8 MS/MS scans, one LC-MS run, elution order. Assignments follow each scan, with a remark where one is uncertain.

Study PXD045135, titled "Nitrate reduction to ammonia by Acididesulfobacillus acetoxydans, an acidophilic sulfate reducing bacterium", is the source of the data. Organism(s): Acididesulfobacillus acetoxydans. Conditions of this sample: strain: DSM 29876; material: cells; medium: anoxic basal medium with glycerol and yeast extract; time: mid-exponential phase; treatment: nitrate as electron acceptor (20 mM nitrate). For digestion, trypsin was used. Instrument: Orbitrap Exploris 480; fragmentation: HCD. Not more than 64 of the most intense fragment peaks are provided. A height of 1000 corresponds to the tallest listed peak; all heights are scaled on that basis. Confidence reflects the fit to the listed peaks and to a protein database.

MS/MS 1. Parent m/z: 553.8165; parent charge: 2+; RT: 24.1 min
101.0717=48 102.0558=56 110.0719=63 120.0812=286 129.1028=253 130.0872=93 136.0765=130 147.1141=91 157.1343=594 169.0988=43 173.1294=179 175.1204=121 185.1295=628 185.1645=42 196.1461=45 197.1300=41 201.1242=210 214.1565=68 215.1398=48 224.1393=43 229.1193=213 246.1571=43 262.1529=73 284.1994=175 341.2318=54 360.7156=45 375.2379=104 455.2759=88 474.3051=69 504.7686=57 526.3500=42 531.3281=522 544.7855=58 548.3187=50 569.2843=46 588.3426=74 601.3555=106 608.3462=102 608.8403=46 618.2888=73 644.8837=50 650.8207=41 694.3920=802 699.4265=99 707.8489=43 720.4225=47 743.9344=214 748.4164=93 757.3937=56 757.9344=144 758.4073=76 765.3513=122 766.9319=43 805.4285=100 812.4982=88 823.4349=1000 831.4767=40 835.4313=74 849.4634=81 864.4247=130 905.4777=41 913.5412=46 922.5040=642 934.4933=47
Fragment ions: y7 at 823.4349 | y6 at 694.3920 | y8 at 922.5040 | b2 at 185.1295 | a2 at 157.1343 | y5 at 531.3281 | internal VE at 229.1193 | internal LS at 201.1242 | internal LS-CO at 173.1294 | b3 at 284.1994 | immonium Y at 136.0765 | y1 at 175.1204 | y3 at 375.2379 | y7-H2O at 805.4285 | y2 at 262.1529 | y4 at 474.3051 | immonium E at 102.0558 | y8-NH3 at 905.4777
Best candidate: ALVEYGVLSR
Match probability: 99%
Mods: none | Calculated monoisotopic mass: 1105.6132 Da | Precursor error: +4.8 ppm | Taxon: Acididesulfobacillus acetoxydans | Stretches of unproven order: A1-L2
Apparently also in the isolation window: AIRPYFTIGRLPEK (3+, m/z 554.33): y1 at 147.1141 | b3 at 341.2318 | b6 at 748.4164 | y7 at 812.4982 | b7 at 849.4634

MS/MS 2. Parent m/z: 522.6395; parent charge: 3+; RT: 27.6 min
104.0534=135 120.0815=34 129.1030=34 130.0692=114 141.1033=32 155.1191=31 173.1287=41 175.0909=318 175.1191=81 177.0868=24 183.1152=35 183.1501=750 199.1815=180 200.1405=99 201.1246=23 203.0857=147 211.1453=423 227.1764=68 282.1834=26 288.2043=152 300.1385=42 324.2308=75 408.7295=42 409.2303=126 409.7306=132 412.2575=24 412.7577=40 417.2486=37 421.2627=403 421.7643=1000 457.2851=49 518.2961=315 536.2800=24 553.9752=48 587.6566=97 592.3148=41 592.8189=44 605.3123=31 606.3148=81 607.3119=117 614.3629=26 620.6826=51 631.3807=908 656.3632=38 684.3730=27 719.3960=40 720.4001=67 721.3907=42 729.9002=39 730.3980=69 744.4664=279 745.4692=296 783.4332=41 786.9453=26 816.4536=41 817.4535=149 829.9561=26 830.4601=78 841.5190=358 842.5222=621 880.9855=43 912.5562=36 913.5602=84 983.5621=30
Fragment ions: a2 at 199.1815 | y2-NH3(2+) at 130.0692 | b2 at 227.1764 | y7 at 783.4332 | y1-H2O at 129.1030 | y12-NH3(2+) at 605.3123 | b10 at 983.5621 | y6 at 684.3730
Best candidate: LLLDGASLVTIHGEK
Match probability: 90%
Mods: none | Calculated monoisotopic mass: 1564.8825 Da | Precursor error: +9.1 ppm | Taxon: Acididesulfobacillus acetoxydans | Stretches of unproven order: L3-L8, I11-K15
Apparently also in the isolation window: MAPILTELR (2+, m/z 522.30): y1 at 175.1191 | b2 at 203.0857 | y2 at 288.2043 | b3 at 300.1385 | y3 at 417.2486 | y4 at 518.2961 | y5 at 631.3807 | y6 at 744.4664 | y7 at 841.5190 | y8 at 912.5562

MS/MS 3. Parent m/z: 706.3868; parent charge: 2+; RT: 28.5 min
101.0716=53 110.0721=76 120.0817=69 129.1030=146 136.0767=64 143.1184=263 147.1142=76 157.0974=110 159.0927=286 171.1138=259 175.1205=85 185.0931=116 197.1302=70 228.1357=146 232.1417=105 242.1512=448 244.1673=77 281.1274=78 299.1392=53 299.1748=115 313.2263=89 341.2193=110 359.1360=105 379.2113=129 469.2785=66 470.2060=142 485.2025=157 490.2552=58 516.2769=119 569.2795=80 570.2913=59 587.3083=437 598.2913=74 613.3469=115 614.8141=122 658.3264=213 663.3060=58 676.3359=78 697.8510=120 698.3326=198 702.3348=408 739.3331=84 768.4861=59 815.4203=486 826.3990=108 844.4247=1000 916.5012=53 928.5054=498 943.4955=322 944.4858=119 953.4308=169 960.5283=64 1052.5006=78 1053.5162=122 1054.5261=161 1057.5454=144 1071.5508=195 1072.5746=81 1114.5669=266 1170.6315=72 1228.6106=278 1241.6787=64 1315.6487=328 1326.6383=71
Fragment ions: y7 at 844.4247 | b3 at 242.1512 | y8 at 943.4955 | immonium W at 159.0927 | a2 at 143.1184 | b2 at 171.1138 | y5-H2O at 658.3264 | y9 at 1071.5508 | y9-NH3 at 1054.5261 | y1-H2O at 129.1030 | internal PAWD at 470.2060 | internal AVQ at 299.1748 | b4 at 341.2193 | a4 at 313.2263 | internal PAWDV at 569.2795 | y5 at 676.3359 | y1 at 147.1142 | y10 at 1170.6315 | b5 at 469.2785 | y11 at 1241.6787 | y4 at 490.2552 | immonium Q at 101.0716
Best candidate: GIAVQVPAWDVEK
Match probability: 99%
Mods: none | Calculated monoisotopic mass: 1410.7507 Da | Precursor error: +5.9 ppm | Taxon: Acididesulfobacillus acetoxydans | Stretches of unproven order: G1-I2, P7-A8, D10-E12

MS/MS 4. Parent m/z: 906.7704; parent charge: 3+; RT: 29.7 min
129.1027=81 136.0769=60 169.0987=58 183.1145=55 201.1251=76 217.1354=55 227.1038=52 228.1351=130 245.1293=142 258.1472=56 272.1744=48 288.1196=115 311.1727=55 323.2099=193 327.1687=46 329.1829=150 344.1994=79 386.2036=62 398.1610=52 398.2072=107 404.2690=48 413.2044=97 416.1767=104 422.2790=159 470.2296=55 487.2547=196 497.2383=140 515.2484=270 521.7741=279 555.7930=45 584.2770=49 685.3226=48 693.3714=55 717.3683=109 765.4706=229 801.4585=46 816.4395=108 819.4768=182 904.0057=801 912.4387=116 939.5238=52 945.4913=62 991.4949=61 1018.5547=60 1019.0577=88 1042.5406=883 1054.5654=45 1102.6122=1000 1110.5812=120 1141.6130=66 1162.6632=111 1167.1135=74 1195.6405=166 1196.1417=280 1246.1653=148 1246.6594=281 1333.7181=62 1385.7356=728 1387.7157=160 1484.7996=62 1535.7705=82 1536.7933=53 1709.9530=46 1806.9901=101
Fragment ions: y10 at 1110.5812 | y14 at 1535.7705 | y1-H2O at 129.1027 | y18-H2O(2+) at 991.4949 | immonium Y at 136.0769 | y10(2+) at 555.7930
Best candidate: GGGAGSGGAFGPFYPAEQPLLSEHAESK
Match probability: 60%
Next best: other (40%)

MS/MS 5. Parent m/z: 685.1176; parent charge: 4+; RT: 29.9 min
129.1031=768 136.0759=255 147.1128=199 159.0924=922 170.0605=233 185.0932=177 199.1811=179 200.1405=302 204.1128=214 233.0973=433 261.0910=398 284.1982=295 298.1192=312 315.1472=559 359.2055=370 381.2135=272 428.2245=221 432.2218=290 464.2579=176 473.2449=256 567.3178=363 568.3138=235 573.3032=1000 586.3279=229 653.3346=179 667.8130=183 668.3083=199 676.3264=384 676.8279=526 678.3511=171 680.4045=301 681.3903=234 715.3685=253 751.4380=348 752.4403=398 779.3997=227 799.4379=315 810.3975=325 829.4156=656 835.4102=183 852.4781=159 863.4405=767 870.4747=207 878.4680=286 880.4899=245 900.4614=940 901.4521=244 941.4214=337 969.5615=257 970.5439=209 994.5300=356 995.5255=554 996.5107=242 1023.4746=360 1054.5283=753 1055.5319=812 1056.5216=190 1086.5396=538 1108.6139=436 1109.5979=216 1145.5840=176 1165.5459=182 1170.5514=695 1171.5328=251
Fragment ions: y7 at 863.4405 | y9(3+) at 359.2055 | b5 at 567.3178 | y7-CH4SO at 799.4379 | y7(2+) at 432.2218 | b9 at 969.5615 | y8-NH3(2+) at 473.2449 | immonium Y at 136.0759 | b8 at 870.4747 | y14(2+) at 835.4102 | y11(2+) at 653.3346 | b8-H2O at 852.4781
Best candidate: EIARPFVGVVNSYTELVPGHM[Oxidation]HLR
Match probability: 90%
Mods: oxidation on M21 | Calculated monoisotopic mass: 2736.4170 Da | Precursor error: +8.9 ppm | Stretches of unproven order: E1-P5, F6-G8, N11-Y13, T14-E15, L16-V17, P18-R24
Apparently also in the isolation window: EMLDQALSVYAK (2+, m/z 684.35): y1 at 147.1128 | b2 at 261.0910 | y3 at 381.2135 | y6 at 680.4045 | y7 at 751.4380 | y9 at 994.5300

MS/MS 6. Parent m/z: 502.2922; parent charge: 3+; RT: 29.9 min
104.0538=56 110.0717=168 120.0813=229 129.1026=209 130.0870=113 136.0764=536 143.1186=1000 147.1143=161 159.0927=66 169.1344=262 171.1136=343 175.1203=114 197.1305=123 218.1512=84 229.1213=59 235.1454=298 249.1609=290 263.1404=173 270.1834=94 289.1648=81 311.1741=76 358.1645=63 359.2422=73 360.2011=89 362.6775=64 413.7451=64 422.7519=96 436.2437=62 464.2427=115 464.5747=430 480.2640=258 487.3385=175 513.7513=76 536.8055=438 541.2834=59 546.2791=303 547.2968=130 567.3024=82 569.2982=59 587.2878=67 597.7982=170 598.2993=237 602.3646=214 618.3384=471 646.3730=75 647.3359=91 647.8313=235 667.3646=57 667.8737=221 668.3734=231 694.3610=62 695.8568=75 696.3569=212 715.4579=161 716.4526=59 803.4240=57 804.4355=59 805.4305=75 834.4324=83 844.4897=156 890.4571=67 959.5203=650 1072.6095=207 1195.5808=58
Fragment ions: a2 at 143.1186 | y8 at 959.5203 | immonium Y at 136.0764 | y10(2+) at 618.3384 | y9(2+) at 536.8055 | b2 at 171.1136 | internal VY-CO at 235.1454 | y8(2+) at 480.2640 | y11(2+) isotope at 668.3734 | y11(2+) at 667.8737 | y5 at 602.3646 | y9 at 1072.6095 | y4 at 487.3385 | internal VY at 263.1404 | y7 at 844.4897 | y1 at 175.1203 | y7(2+) at 422.7519 | b3 at 270.1834 | y3 at 359.2422 | y7-H2O(2+) at 413.7451 | internal IDE at 358.1645 | internal ID at 229.1213
Best candidate: GIVYIDEIDKIAR
Match probability: 90%
Mods: none | Calculated monoisotopic mass: 1503.8297 Da | Precursor error: +16.6 ppm | Taxon: Acididesulfobacillus acetoxydans | Stretches of unproven order: G1-I2, E7-I8, I11-A12

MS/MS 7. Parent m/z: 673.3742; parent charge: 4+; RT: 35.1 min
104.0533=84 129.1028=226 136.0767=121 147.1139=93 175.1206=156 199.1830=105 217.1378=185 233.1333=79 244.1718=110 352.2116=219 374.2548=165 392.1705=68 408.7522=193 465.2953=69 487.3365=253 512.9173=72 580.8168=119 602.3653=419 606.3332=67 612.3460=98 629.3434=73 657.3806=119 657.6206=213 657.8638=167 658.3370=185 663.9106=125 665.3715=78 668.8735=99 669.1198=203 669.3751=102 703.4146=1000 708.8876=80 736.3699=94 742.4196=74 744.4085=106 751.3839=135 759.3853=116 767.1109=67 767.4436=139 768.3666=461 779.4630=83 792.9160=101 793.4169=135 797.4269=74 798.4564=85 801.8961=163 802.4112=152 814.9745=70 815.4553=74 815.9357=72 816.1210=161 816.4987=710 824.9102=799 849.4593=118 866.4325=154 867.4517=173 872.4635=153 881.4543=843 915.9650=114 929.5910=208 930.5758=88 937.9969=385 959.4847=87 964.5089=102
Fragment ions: y6 at 703.4146 | b15(2+) at 881.4543 | b14(2+) at 824.9102 | y7 at 816.4987 | b13(2+) at 768.3666 | y5 at 602.3653 | b16(2+) at 937.9969 | y4 at 487.3365 | y6(2+) at 352.2116 | y8 at 929.5910 | precursor-NH3(4+) at 669.1198 | y7(2+) at 408.7522 | y3 at 374.2548 | y1 at 175.1206 | y20(3+) isotope at 767.4436 | y4(2+) at 244.1718 | precursor-NH3(4+) isotope at 669.3751 | precursor-H2O(4+) at 668.8735 | immonium M at 104.0533 | a2 at 233.1333 | y8(2+) at 465.2953 | b3 at 392.1705 | y20(3+) at 767.1109
Best candidate: M[Oxidation]LMTKDDLTRDQALLLLTDLAKR
Match probability: 55%
Next best: MLM[Oxidation]TKDDLTRDQALLLLTDLAKR (35%)
Taxon: Acididesulfobacillus acetoxydans

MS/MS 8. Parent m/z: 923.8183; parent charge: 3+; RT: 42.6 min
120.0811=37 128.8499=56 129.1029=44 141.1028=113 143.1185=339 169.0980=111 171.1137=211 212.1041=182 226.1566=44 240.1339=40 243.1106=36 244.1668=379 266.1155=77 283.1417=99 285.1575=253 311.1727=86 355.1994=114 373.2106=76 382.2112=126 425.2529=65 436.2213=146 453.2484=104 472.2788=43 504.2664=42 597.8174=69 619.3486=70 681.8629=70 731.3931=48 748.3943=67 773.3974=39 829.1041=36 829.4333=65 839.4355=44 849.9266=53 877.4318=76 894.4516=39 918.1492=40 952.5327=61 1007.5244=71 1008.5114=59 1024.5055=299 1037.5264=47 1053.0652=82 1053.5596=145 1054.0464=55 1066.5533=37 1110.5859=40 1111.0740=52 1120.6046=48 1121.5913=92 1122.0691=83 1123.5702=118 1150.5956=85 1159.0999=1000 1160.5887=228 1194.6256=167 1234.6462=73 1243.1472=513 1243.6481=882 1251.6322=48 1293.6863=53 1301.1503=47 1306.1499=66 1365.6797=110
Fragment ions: y20(2+) at 1159.0999 | y22(2+) isotope at 1243.6481 | y22(2+) at 1243.1472 | y2 at 244.1668 | a2 at 143.1185 | y8 at 1024.5055 | b3 at 285.1575 | b12-H2O at 1160.5887 | b2 at 171.1137 | internal NP at 212.1041 | y21(2+) at 1194.6256 | b5-NH3 at 436.2213 | y18(2+) isotope at 1053.5596 | b4 at 382.2112 | y9 at 1123.5702 | y3-H2O at 355.1994 | internal PA-CO at 141.1028 | internal PA at 169.0980 | y11 at 1365.6797 | b5 at 453.2484 | internal NPA at 283.1417 | y20-NH3(2+) at 1150.5956 | y18(2+) at 1053.0652 | y7 at 877.4318 | y3 at 373.2106 | y5 at 619.3486 | y6 at 748.3943 | y22(3+) isotope at 829.4333 | a5 at 425.2529 | y10 at 1251.6322 | y2-H2O at 226.1566 | y1-H2O at 129.1029 | y4 at 472.2788 | precursor-NH3(3+) at 918.1492 | immonium F at 120.0811 | y22(3+) at 829.1041 | internal NQ at 243.1106
Best candidate: GLNPAPDATRGQIINQVFEEFVEPK
Match probability: 99%
Mods: none | Calculated monoisotopic mass: 2768.4133 Da | Precursor error: +7.1 ppm | Taxon: Acididesulfobacillus acetoxydans | Stretches of unproven order: G1-L2, P6-D7, A8-I14, P24-K25